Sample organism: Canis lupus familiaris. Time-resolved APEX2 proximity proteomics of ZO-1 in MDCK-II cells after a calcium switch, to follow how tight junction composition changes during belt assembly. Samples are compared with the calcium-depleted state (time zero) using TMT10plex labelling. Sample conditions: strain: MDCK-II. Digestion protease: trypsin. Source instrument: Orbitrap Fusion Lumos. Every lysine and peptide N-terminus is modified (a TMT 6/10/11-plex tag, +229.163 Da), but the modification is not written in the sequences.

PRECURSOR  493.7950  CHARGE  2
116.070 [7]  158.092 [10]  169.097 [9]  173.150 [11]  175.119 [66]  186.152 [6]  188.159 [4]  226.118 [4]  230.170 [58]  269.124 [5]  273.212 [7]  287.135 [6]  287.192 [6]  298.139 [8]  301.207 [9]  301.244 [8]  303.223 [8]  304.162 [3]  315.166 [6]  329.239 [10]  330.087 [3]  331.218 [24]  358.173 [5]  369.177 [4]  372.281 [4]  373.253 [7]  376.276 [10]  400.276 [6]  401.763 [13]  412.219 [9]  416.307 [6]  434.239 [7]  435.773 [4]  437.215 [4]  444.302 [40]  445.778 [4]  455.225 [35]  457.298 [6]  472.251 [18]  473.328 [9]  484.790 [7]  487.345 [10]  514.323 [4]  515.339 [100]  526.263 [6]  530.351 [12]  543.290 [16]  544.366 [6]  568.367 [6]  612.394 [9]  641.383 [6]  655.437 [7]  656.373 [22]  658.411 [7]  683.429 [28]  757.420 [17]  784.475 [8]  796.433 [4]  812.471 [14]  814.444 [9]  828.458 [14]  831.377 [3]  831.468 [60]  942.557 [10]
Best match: TLAPAER, confident
Modified residues: only the fixed ones; Calculated mass: 985.5759 Da; Explained intensity: 62%; Cleavages seen: 6 of 6; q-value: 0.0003; Order not shown by the fragments: none
Assigned peaks: 175.119 y1 | 304.162 y2 | 472.251 y4 | 543.290 y5 | 656.373 y6 | 331.218 b1 | 444.302 b2 | 515.339 b3 | 612.394 b4 | 683.429 b5 | 812.471 b6 | 158.092 y1-NH3 | 287.135 y2-NH3 | 358.173 y3-NH3 | 455.225 y4-NH3 | 526.263 y5-NH3 | 303.223 a1 | 416.307 a2 | 487.345 a3 | 655.437 a5 | 784.475 a6 | 484.790 parent-H2O(2+) | 169.097 int(AP) | 298.139 int(PAE) | 369.177 int(APAE) | 230.170 intact tag